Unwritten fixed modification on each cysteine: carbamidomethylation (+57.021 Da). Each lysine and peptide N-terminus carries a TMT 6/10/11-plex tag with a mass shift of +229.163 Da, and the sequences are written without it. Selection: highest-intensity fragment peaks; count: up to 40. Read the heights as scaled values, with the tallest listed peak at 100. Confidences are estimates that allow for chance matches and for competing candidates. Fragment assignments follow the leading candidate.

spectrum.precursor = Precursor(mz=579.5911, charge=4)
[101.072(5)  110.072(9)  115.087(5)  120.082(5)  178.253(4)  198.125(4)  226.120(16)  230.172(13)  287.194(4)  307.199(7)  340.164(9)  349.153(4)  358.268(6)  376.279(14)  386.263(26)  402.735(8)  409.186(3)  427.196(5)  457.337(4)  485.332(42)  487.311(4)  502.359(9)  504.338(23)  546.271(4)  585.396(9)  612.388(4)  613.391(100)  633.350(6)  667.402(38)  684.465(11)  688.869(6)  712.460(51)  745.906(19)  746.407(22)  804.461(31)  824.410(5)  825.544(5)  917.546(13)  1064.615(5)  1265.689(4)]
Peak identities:
- 613.39: b4
- 712.46: b5
- 485.33: b3
- 667.40: y3
- 804.46: y4
- 386.26: b2
- 504.34: y2
- 746.41: y10²⁺ M+1
- 745.91: y10²⁺
- 226.12: internal-PQ
- 376.28: y1
- 230.17: intact tag
- 917.55: y5
- 684.47: a5
- 585.40: a4
- 110.07: immonium H
- 340.16: internal-PQN
- 402.74: y4²⁺
- 358.27: a2
- 633.35: y8²⁺
- 688.87: y9-NH3²⁺
- 427.20: internal-PQNS
- 101.07: immonium Q
- 825.54: b6
- 120.08: immonium F
- 1064.62: y6
- 487.31: y2-NH3
- 457.34: a3
- 287.19: b1
- 1265.69: y8
- 198.13: internal-PQ-CO
- 349.15: internal-NSF
Best match: GVVQVIPQNSFLHYQK (near certain)
Mods: only the fixed ones
Formula: C102[13C]8H173N25[15N]2O27
Theoretical neutral mass: 2314.3203 Da
Precursor error: +6.5 ppm
Matched intensity: 93%
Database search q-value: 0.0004
Observed mass: 2314.335 Da

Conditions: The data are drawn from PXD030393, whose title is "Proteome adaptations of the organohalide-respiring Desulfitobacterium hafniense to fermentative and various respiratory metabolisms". Sample source (organism): Desulfitobacterium hafniense DCB-2. Recorded for this sample: strain: DCB-2; material: cells; extract: OFF-Gel peptide fraction; fraction: 12. The protease here was trypsin. The instrument in this experiment was Orbitrap Fusion Lumos; ions were fragmented by HCD.